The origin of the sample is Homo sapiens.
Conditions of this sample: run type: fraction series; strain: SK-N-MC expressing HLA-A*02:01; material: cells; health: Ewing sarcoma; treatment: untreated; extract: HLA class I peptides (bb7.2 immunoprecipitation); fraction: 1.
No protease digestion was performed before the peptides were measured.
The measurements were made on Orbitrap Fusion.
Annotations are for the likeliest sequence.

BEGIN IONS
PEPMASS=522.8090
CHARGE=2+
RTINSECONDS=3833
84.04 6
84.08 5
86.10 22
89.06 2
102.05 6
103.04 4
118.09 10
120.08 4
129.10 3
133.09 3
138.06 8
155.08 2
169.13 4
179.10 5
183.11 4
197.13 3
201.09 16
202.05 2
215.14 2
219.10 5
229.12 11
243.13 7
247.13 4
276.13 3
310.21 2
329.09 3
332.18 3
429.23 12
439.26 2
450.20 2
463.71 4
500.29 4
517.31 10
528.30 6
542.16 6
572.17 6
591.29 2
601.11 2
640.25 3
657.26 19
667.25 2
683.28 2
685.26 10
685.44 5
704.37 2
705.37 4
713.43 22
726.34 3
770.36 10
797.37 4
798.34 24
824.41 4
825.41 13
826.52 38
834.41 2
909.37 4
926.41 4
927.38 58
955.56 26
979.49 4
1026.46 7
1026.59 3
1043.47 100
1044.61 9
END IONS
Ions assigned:
219.10	y2
332.18	y3
528.30	y5
517.31	b4
713.43	b6
826.52	b7
955.56	b8
201.09	y2-H2O
500.29	b4-NH3
685.44	a6
1044.61	prec
310.21	internal-PVI
439.26	internal-PVIE
84.04	Imm-E-H2O
84.08	Imm-K-NH3
86.10	Imm-L/I
102.05	Imm-E
120.08	Imm-F
Putative peptide: KIFQPVIEA
P(correct): 99%
Close rivals: nothing close
PTMs: none
Formula: C50H81N11O13
Error: +1.8 ppm
Explained intensity: 32%
Backbone bonds with an ion: 4 of 8
Protein match: Death-inducer obliterator 1 (DIDO1, Q9BTC0)
Species: Homo sapiens
Observed mass: 1043.603 Da
Stretches of unproven order: K1-Q4, P5-V6